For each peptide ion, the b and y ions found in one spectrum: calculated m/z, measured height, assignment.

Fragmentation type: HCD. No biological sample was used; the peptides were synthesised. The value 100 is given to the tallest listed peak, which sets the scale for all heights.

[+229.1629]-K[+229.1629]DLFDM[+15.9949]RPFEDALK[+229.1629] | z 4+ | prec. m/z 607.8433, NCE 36
1077.635/5 (b5)
1048.588/16 (y7)
1027.045/7 (b13++)
951.535/3 (y6)
863.955/5 (y12++)
807.413/2 (y11++)
804.466/10 (y5)
739.416/5 (b8++)
676.366/20 (y9++)
675.424/15 (y4)
623.659/10 (b11+++)
560.397/38 (y3)
539.321/100 (b5++)
489.360/13 (y2)
481.807/10 (b4++)
460.928/3 (b7+++)
408.273/8 (b3++)
376.276/23 (y1)
351.731/61 (b2++)
294.218/3 (b1++)

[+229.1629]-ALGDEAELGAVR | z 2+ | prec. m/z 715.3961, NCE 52
915.462/13 (b7)
844.452/6 (y8)
786.419/19 (b6)
715.382/49 (b5)
644.373/2 (y6)
586.340/70 (b4)
515.330/18 (y5)
471.313/12 (b3)
414.291/24 (b2)
402.246/10 (y4)
345.224/5 (y3)
301.207/80 (b1)
274.187/9 (y2)
175.119/100 (y1)

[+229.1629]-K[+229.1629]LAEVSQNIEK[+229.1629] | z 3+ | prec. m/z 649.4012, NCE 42
1328.794/1 (b8)
1214.751/1 (b7)
1175.647/1 (y8)
1086.692/3 (b6)
1046.604/2 (y7)
999.660/4 (b5)
947.536/7 (y6)
900.592/12 (b4)
860.504/3 (y5)
771.549/4 (b3)
732.445/14 (y4)
721.443/1 (b9++)
700.512/4 (b2)
664.901/15 (b8++)
618.402/16 (y3)
607.879/15 (b7++)
587.428/10 (b1)
543.850/21 (b6++)
505.318/47 (y2)
500.334/25 (b5++)
450.800/100 (b4++)
386.278/32 (b3++)
376.276/45 (y1)
350.760/18 (b2++)
294.218/14 (b1++)

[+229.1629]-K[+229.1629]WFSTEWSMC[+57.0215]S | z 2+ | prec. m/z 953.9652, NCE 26
1641.850/4 (b9)
1510.809/8 (b8)
1423.777/10 (b7)
1237.698/17 (b6)
1108.656/3 (b5)
1007.608/4 (b4)
920.576/7 (b3)
901.444/54 (b10++)
821.429/44 (b9++)
799.275/2 (y6)
773.507/5 (b2)
755.908/100 (b8++)
712.392/46 (b7++)
670.232/6 (y5)
619.353/38 (b6++)
587.428/13 (b1)
554.831/4 (b5++)
484.153/4 (y4)
397.121/13 (y3)
266.081/39 (y2)

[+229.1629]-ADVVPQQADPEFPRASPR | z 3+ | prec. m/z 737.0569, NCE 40
1153.605/5 (b9)
1056.558/16 (y9)
967.541/1 (b7)
839.482/5 (b6)
830.463/3 (y7)
798.400/3 (y14++)
711.424/2 (b5)
683.395/3 (y6)
614.371/63 (b4)
528.783/100 (y9++)
515.303/72 (b3)
480.257/2 (y8++)
430.241/7 (y4)
416.234/97 (b2)
415.735/26 (y7++)
359.204/4 (y3)
342.201/7 (y6++)
301.207/8 (b1)
272.172/6 (y2)
175.119/13 (y1)

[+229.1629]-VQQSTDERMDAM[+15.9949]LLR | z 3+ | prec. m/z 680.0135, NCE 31
1017.505/4 (b7)
932.461/9 (b14++)
888.462/100 (b6)
875.919/13 (b13++)
865.427/4 (y7)
855.401/4 (y14++)
819.377/9 (b12++)
745.859/9 (b11++)
710.340/39 (b10++)
672.388/9 (b4)
619.360/13 (y5)
585.356/4 (b3)
575.789/74 (y9++)
511.268/4 (y8++)
457.297/4 (b2)
329.239/9 (b1)
175.119/17 (y1)

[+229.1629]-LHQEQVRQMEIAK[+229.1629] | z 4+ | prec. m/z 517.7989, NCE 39
948.539/3 (y6)
865.473/4 (b5)
820.480/5 (y5)
754.896/18 (b10++)
737.414/9 (b4)
730.908/11 (y10++)
690.374/12 (b9++)
689.440/7 (y4)
666.387/12 (y9++)
624.854/28 (b8++)
608.372/7 (b3)
602.358/11 (y8++)
560.825/18 (b7++)
560.397/25 (y3)
552.823/9 (y7++)
480.313/46 (b2)
447.313/100 (y2)
433.240/10 (b5++)
416.905/10 (b8+++)
376.276/72 (y1)
374.219/8 (b7+++)
369.211/13 (b4++)
343.254/73 (b1)
304.690/17 (b3++)
240.660/12 (b2++)

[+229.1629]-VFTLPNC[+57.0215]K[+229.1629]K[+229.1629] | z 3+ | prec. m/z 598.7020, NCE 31
1318.792/2 (y7)
1217.744/3 (y6)
1104.660/31 (y5)
1007.607/4 (y4)
901.534/4 (b6)
893.564/3 (y3)
733.434/100 (y8++)
709.915/10 (b8++)
690.439/34 (b4)
659.899/29 (y7++)
609.376/22 (y6++)
577.355/28 (b3)
552.834/87 (y5++)
504.307/1 (y4++)
476.307/17 (b2)
447.286/11 (y3++)
376.276/15 (y1)
367.270/5 (y2++)
329.239/51 (b1)

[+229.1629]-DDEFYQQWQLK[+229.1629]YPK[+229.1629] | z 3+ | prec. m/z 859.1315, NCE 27
1341.595/6 (b8)
1155.516/16 (b7)
1116.099/11 (y13++)
1106.734/11 (y5)
1058.585/29 (y12++)
1052.033/55 (b12++)
1027.457/13 (b6)
994.064/13 (y11++)
993.650/13 (y4)
970.501/57 (b11++)
920.530/13 (y10++)
838.998/15 (y9++)
736.335/19 (b4)
710.939/27 (y7++)
636.392/53 (y3)
617.900/24 (y6++)
589.267/16 (b3)
553.871/28 (y5++)
497.328/25 (y4++)
473.328/100 (y2)
460.224/49 (b2)
376.276/14 (y1)
345.197/13 (b1)

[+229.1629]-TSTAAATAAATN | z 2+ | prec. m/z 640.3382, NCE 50
904.494/2 (b8)
833.457/8 (b7)
732.409/34 (b6)
661.372/89 (b5)
590.335/100 (b4)
519.298/34 (b3)
418.250/11 (b2)
331.218/11 (b1)
234.108/10 (y2)
133.061/32 (y1)

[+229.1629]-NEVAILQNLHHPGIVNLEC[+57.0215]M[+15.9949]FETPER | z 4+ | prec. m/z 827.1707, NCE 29
1807.835/3 (y15)
1498.833/16 (b11)
1441.609/11 (y11)
1361.774/16 (b10)
1327.566/11 (y10)
1224.715/27 (b9)
1214.482/40 (y9)
1191.134/5 (b19++)
1111.631/70 (b8)
1111.118/44 (b18++)
1085.439/71 (y8)
1046.597/23 (b17++)
997.588/14 (b7)
990.055/70 (b16++)
933.033/42 (b15++)
925.408/31 (y7)
904.421/5 (y15++)
892.459/3 (b21+++)
883.499/53 (b14++)
869.529/58 (b6)
843.437/7 (b20+++)
826.957/34 (b13++)
798.446/7 (b12++)
794.425/10 (b19+++)
778.373/90 (y6)
756.445/88 (b5)
749.920/93 (b11++)
741.081/24 (b18+++)
698.067/34 (b17+++)
681.391/46 (b10++)
664.286/2 (y10++)
660.372/100 (b16+++)
643.361/89 (b4)
631.305/70 (y5)
622.358/31 (b15+++)
589.335/46 (b14+++)
572.324/27 (b3)
551.641/48 (b13+++)
543.223/21 (y8++)
502.262/86 (y4)
473.256/18 (b2)
463.208/4 (y7++)
401.214/87 (y3)
344.213/4 (b1)
304.162/5 (y2)
175.119/29 (y1)

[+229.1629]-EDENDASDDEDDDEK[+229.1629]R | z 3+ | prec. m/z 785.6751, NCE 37
1694.599/10 (b13)
1579.572/15 (b12)
1464.545/16 (b11)
1452.629/10 (y10)
1349.518/9 (b10)
1250.570/7 (y8)
1220.475/35 (b9)
1135.543/9 (y7)
1105.448/32 (b8)
1090.953/31 (b15++)
1006.500/12 (y6)
998.906/11 (y15++)
990.421/11 (b7)
941.393/21 (y14++)
903.389/23 (b6)
891.473/9 (y5)
876.872/14 (y13++)
832.352/97 (b5)
762.337/79 (y11++)
717.325/20 (b4)
683.302/6 (y9++)
661.419/11 (y3)
625.789/68 (y8++)
603.282/22 (b3)
568.275/100 (y7++)
532.377/9 (y2)
503.754/20 (y6++)
474.240/54 (b2)
446.240/84 (y5++)
388.727/79 (y4++)
359.213/30 (b1)
331.213/89 (y3++)
266.692/84 (y2++)
175.119/41 (y1)